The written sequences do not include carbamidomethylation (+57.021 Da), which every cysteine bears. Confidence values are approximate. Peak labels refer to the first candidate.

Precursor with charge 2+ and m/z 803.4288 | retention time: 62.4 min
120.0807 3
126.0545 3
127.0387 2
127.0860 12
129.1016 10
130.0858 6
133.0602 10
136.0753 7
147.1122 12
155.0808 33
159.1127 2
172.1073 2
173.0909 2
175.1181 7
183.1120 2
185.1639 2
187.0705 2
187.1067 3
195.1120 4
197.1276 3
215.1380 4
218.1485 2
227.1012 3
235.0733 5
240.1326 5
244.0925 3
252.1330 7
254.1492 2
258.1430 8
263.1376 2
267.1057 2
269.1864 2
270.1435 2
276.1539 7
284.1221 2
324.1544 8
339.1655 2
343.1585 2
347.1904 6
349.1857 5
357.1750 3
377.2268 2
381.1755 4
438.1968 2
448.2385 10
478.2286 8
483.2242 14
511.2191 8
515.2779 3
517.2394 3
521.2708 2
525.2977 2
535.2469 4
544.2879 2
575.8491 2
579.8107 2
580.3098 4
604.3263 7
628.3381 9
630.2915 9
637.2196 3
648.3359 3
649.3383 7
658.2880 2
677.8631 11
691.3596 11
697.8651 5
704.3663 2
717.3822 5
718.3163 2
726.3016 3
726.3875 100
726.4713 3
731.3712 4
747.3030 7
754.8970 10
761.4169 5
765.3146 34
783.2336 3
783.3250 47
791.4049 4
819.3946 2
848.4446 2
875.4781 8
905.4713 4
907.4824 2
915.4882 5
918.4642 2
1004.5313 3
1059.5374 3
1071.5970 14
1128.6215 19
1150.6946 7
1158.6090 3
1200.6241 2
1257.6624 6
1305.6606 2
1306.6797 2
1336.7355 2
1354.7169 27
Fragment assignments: 147.1122 -> y1; 276.1539 -> y2; 347.1904 -> y3; 448.2385 -> y4; 604.3263 -> y6; 691.3596 -> y7; 875.4781 -> y9; 1071.5970 -> y11; 1128.6215 -> y12; 1257.6624 -> y13; 1354.7169 -> y14; 677.8631 -> y14(2+); 726.3875 -> y15(2+); 754.8970 -> y16(2+); 155.0808 -> b2; 252.1330 -> b3; 349.1857 -> b4; 478.2286 -> b5; 535.2469 -> b6; 731.3712 -> b8; 915.4882 -> b10; 1059.5374 -> b12; 1158.6090 -> b13; 129.1016 -> y1-H2O; 130.0858 -> y1-NH3; 258.1430 -> y2-H2O; 717.3822 -> y15-H2O(2+); 517.2394 -> b6-H2O; 127.0860 -> a2; 173.0909 -> internal TA; 187.0705 -> internal EG; 195.1120 -> internal PP; 197.1276 -> internal PV; 227.1012 -> internal PE; 254.1492 -> internal GPV; 284.1221 -> internal PEG; 324.1544 -> internal PPE; 381.1755 -> internal GPPE; 525.2977 -> internal PVAISG
Putative peptide: PGPPEGPVAISGVTAEK
Estimated confidence: very strong, 99%
Other candidates: n/a
Calculated mass: 1604.8410 Da
Precursor error: +1.3 ppm
Matched intensity: 58%
Cleavages seen: 14 of 16
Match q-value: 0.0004
Source protein: Titin (Ttn, A2ASS6)
Organism: Mus musculus
Measured neutral mass: 1604.843 Da
Residues the ladder does not order: P7-V8, A9-I10

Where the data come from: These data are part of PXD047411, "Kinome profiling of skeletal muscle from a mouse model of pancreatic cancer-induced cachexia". Derived from Mus musculus. Sample details: strain: C57BL/6J; material: quadriceps muscle; extract: multiplexed kinase inhibitor bead enrichment. The peptides come from proteins digested with trypsin. The measurements used Q Exactive HF as the mass spectrometer and HCD for fragmentation.